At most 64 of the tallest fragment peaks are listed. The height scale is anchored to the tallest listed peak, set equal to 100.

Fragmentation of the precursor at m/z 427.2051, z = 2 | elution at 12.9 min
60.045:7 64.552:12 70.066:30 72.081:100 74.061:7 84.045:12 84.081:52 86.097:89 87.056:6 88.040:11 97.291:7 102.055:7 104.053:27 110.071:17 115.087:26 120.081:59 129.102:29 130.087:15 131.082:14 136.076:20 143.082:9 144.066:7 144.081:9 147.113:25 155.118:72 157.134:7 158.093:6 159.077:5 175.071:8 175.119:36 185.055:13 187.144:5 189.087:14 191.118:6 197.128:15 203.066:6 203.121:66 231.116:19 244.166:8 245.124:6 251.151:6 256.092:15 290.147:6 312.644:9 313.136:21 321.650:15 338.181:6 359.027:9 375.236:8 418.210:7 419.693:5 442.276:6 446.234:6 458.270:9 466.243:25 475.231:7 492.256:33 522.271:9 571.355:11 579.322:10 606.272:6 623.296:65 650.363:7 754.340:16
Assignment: VMMGPYR - 99%
PTMs: none
Formula: C37H60N10O9S2
Calculated mass: 852.3986 Da
Mass error: -3.5 ppm
Intensity explained: 37%
Cleavages seen: 5 of 6
Source protein: Vinculin (VCL, P18206)
Residues: 532-538
Specificity: one end was not made by the enzyme
Peak labels: 72.081: imm. V, 203.121: a(2), 623.296: y(5), 175.119: y(1), 492.256: y(4), 70.066: imm. P, 104.053: imm. M, 136.076: imm. Y, 231.116: b(2), 754.340: y(6), 418.210: y(3)-17, 475.231: y(4)-17, 158.093: y(1)-17, 606.272: y(5)-17, 338.181: y(2)

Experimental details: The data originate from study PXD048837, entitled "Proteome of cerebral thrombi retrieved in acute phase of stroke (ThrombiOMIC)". Organism of origin: Homo sapiens. For digestion, trypsin was used. For these measurements the instrument was Q Exactive and fragmentation was done by HCD.